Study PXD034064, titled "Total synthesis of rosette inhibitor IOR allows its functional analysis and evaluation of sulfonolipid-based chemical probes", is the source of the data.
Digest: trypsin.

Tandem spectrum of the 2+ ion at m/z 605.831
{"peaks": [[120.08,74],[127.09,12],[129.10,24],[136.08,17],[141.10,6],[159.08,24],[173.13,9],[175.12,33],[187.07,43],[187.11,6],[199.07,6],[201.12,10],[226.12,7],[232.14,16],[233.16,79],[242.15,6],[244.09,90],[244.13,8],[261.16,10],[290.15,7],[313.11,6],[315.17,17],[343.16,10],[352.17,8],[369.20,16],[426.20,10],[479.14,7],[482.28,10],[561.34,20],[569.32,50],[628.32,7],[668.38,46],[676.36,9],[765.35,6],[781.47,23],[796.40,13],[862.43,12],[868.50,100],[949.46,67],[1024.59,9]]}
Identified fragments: a2 (159.08), SL-CO internal (173.13), y1 (175.12), b2 (187.07), VS internal (187.11), SL internal (201.12), GVS-H2O internal (226.12), y2 (232.14), b3 (244.09), GVS internal (244.13), a4 (315.17), b4 (343.16), y3-NH3 (352.17), y3 (369.20), y4 (482.28), y5 (569.32), y6 (668.38), y7 (781.47), y8 (868.50), y10 (1024.59)
Proposed peptide: DAGVSLVSIHGR [very high, 99%]
Modified residues: none | Chemical formula: C51H87N17O17 | Theoretical neutral mass: 1209.6466 Da | Cleavages seen: 10 of 11 | From protein: tRNA-dihydrouridine(47) synthase [NAD(P)(+)] (PTSG_02176, F2U1F6) | Location: 412-423 | Taxon: Salpingoeca rosetta | Measured neutral mass: 1209.647 Da
Likely interfering peptide: FISGEDATTLR/2 at m/z 605.31, with b2 (261.16), y5 (561.34), y6 (676.36), y8 (862.43), y9 (949.46)